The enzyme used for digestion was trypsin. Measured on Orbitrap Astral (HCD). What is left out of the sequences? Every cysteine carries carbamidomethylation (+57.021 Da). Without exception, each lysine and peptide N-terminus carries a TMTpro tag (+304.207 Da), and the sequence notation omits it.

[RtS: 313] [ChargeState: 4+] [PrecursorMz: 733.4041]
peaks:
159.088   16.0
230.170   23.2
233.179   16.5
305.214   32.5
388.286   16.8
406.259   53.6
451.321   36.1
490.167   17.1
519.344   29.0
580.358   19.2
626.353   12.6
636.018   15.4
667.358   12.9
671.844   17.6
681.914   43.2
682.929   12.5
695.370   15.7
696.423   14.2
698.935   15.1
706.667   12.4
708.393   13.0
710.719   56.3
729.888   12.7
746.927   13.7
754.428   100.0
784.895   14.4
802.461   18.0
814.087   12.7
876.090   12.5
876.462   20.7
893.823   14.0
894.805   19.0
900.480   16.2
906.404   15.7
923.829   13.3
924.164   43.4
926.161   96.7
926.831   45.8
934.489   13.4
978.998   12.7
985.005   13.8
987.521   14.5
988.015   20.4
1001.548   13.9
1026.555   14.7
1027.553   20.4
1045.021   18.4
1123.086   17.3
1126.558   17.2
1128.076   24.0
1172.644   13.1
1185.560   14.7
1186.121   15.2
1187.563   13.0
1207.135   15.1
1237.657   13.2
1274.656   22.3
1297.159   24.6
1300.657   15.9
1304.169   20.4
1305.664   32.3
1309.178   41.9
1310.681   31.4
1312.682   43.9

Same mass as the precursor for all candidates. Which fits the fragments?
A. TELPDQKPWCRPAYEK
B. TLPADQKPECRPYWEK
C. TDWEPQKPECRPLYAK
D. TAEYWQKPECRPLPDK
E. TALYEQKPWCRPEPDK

B (TLPADQKPECRPYWEK). Match counts for b and y ions: 3 for A, 10 for B, 2 for C, 3 for D and 2 for E.

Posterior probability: 99%
Peak identities: 406.259: b1 | 681.914: b7²⁺ | 451.321: y1 | 305.214: tag ion | 519.344: b2 | 580.358: y2 | 802.461: b5 | 671.844: y7²⁺ | 1026.555: y5 | 784.895: y9²⁺ | 1001.548: b12²⁺